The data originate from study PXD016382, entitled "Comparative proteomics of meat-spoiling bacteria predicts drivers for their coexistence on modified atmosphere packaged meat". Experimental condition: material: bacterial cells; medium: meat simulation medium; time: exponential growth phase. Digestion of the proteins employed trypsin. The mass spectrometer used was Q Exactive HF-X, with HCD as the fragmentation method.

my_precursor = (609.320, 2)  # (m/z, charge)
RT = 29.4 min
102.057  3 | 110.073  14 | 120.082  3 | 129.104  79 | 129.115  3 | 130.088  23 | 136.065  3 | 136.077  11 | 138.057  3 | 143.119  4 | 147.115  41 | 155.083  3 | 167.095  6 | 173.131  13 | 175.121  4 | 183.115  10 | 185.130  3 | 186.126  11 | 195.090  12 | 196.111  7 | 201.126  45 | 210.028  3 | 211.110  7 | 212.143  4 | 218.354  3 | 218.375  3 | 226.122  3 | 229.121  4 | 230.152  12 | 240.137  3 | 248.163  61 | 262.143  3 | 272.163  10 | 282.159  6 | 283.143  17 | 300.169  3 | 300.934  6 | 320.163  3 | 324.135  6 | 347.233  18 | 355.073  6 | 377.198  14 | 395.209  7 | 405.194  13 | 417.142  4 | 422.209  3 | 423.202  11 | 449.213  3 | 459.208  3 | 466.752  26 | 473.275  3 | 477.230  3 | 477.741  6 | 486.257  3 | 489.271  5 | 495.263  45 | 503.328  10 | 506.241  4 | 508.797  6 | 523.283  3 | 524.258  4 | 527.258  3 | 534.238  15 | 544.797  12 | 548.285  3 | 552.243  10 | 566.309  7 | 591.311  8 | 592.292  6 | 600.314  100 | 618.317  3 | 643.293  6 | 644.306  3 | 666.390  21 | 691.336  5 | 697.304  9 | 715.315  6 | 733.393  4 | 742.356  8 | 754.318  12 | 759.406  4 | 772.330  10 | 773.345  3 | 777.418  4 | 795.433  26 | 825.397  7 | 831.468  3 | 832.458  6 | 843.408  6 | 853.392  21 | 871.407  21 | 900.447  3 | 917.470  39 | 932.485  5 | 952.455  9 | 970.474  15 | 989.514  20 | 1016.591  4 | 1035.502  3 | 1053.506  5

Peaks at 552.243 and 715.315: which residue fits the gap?
Delta = 163.072; match: tyrosine (Y) (residue mass 163.063).

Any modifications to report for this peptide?
No modification to report.

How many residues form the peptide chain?
It contains 11 residues.

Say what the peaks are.
| m/z | ion |
|---|---|
| 102.057 | a(1) |
| 110.073 | Imm-H |
| 129.104 | y(1)-H2O |
| 130.088 | y(1)-NH3 |
| 136.077 | Imm-Y |
| 147.115 | y(1) |
| 167.095 | int. GH-CO |
| 195.090 | int. GH |
| 201.126 | a(2) |
| 211.110 | b(2)-H2O |
| 229.121 | b(2) |
| 230.152 | y(2)-H2O |
| 248.163 | y(2) |
| 320.163 | int. YGV |
| 324.135 | int. GHE |
| 347.233 | y(3) |
| 395.209 | a(4) |
| 405.194 | b(4)-H2O |
| 423.202 | b(4) |
| 466.752 | y(8)^2+ |
| 486.257 | y(9)-H2O^2+ |
| 495.263 | y(9)^2+ |
| 503.328 | y(5) |
| 527.258 | b(10)-H2O^2+ |
| 534.238 | b(5)-H2O |
| 544.797 | y(10)^2+ |
| 552.243 | b(5) |
| 600.314 | precursor-H2O^2+ |
| 666.390 | y(6) |
| 697.304 | b(6)-H2O |
| 715.315 | b(6) |
| 754.318 | b(7)-H2O |
| 772.330 | b(7) |
| 777.418 | y(7)-H2O |
| 795.433 | y(7) |
| 843.408 | a(8) |
| 853.392 | b(8)-H2O |
| 871.407 | b(8) |
| 932.485 | y(8) |
| 952.455 | b(9)-H2O |
| 970.474 | b(9) |
| 989.514 | y(9) |
| 1053.506 | b(10)-H2O |

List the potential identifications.
EVGHEYGVVTK
Confidence in the match: 99%
Lower-ranked matches: none close

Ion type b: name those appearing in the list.
b2, b4, b5, b6, b7, b8 and b9.

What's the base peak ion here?
That peak, m/z 600.314, is precursor-H2O^2+: the whole peptide after loss of water.